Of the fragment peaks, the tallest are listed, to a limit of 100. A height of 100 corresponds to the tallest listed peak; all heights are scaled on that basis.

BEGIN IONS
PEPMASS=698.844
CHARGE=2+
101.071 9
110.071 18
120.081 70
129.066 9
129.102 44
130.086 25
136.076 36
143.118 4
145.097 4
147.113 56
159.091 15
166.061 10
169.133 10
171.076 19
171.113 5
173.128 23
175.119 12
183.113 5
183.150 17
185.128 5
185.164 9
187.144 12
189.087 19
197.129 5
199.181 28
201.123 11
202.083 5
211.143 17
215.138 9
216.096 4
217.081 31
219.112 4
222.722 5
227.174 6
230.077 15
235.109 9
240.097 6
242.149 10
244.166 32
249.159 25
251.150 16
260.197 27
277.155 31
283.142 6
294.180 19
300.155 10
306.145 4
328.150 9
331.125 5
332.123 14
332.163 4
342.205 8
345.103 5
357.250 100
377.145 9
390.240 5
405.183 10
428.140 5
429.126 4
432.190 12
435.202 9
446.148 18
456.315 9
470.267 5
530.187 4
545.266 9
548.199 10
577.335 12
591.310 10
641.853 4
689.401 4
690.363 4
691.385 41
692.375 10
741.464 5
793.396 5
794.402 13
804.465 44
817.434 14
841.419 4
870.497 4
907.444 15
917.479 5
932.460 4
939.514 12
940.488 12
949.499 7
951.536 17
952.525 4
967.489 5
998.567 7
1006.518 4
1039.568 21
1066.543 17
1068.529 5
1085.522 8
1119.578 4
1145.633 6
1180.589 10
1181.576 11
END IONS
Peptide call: TDNDFINSMVIK
Match confidence: secure
Other possibilities: none close
Modifications: none | Formula: C60H97N15O21S | Intensity explained: 34% | Protein: Protein PHLOEM PROTEIN 2-LIKE A6 (PP2A6, Q9FHE8) | Precursor neutral mass: 1395.673 Da
Fragment annotation: 147.113: y1 +K, 260.197: y2 +I, 577.335: y5 +SMV, 691.385: y6 +N, 804.465: y7 +I, 951.536: y8 +F, 1066.543: y9 +D, 1180.589: y10 +N, 217.081: b2 +TD, 331.125: b3 +N, 446.148: b4 +D, 129.102: y1-H2O, 130.086: y1-NH3, 428.140: b4-H2O, 429.126: b4-NH3, 189.087: a2, 345.103: internal DND, 377.145: internal NDF, 432.190: internal NSMV, 120.081: imm F

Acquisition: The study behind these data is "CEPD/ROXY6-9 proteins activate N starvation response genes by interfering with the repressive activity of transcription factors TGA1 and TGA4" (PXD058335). This sample is of Arabidopsis thaliana origin. Experimental condition: strain: Col-0; material: root; treatment: biotin 150 µM, 1 h; extract: streptavidin pull-down of biotinylated proteins. Proteins were subjected to digestion with trypsin. Acquisition instrument: Q Exactive HF. Note that fragments of known charge are reported as if singly charged.